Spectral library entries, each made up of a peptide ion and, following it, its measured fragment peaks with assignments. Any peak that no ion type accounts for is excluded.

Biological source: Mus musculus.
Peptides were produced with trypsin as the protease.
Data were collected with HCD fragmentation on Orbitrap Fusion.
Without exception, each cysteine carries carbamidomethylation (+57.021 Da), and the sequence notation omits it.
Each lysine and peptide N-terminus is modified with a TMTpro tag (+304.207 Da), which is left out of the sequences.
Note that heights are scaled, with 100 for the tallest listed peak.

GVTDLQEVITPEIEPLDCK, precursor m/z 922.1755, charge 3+
305.215	30	intact tag
451.322	89	y1
461.307	30	b2
677.382	100	b4
790.465	53	b5
918.521	41	b6
936.519	84	y5
1035.557	29	y15-H2O++
1047.562	68	b7
1065.559	32	y6
1146.633	46	b8
1404.749	49	y9
Match confidence: 0.90

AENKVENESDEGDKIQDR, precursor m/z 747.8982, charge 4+
175.119	100	y1
305.216	32	intact tag
376.254	20	b1
418.206	15	y3
482.301	73	y5++
526.324	26	b4++
531.295	21	y4
568.323	39	y7++
575.857	26	b5++
632.847	72	y8++
640.382	28	b6++
743.645	37	precursor-NH3++++
743.895	27	precursor-NH3++++ 13C
855.419	33	y12++
862.953	48	b10++
938.821	54	b17+++
963.586	23	y5
1013.497	25	b13++
Match confidence: 0.99

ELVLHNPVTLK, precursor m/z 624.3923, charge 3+
102.055	3	E immonium
110.071	60	H immonium
169.134	11	internal PV-CO
197.129	4	internal PV
251.150	3	internal LH
252.110	16	internal HN
280.167	4	internal PVT-H2O
298.177	4	internal PVT
305.215	6	intact tag
434.259	15	b1
448.782	27	b5++
451.322	50	y1
505.803	34	b6++
547.343	32	b2
554.330	5	b7++
564.407	21	y2
618.418	8	a3
646.412	69	b3
665.454	43	y3
731.501	3	a4
759.496	100	b4
764.523	7	y4
861.576	40	y5
896.556	7	b5
975.623	4	y6
Match confidence: 0.99

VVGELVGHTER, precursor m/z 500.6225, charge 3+
102.055	11	E immonium
110.071	22	H immonium
175.119	17	y1
187.071	7	internal GE
195.087	11	internal GH
231.097	4	internal TE
262.632	8	y4-H2O++
271.638	17	y4++
291.143	7	y5-H2O++
296.135	5	internal GHT
300.148	13	y5++
304.161	5	y2
305.215	10	intact tag
349.683	6	y6++
376.288	14	a1
404.284	42	b1
405.210	24	y3
503.352	23	b2
542.269	16	y4
560.374	27	b3
581.280	4	y5-H2O
582.265	4	y5-NH3
599.290	78	y5
661.421	14	a4
689.417	100	b4
698.359	40	y6
774.506	5	a5
802.502	29	b5
811.445	10	y7
997.508	15	y9
1096.576	13	y10
Match confidence: 0.99

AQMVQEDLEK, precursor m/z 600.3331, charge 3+
101.071	7	Q immonium
104.053	14	M immonium
228.134	8	internal VQ
258.109	6	internal QE
305.214	10	intact tag
355.126	13	internal QED-H2O
373.135	8	internal QED
376.252	16	b1
451.321	68	y1
504.311	67	b2
562.354	8	y2-H2O
580.363	44	y2
607.357	14	a3
635.351	100	b3
693.448	13	y3
706.425	10	a4
734.420	46	b4
808.475	15	y4
862.478	9	b5
937.517	9	y5
1106.545	13	b7
Match confidence: 0.99

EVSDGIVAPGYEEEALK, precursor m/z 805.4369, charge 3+
136.076	13	Y immonium
155.082	18	internal PG
305.215	14	intact tag
318.146	20	internal PGY
434.259	26	b1
447.189	26	internal PGYE
451.322	96	y1
533.328	17	b2
564.406	51	y2
576.232	16	internal PGYEE
635.444	45	y3
670.359	23	y9++
705.274	18	internal PGYEEE
735.387	31	b4
764.488	22	y4
792.409	99	b5
877.499	24	a6
893.527	16	y5
905.493	100	b6
1004.561	70	b7
1022.571	12	y6
1075.599	65	b8
1339.715	31	y9
Match confidence: 0.99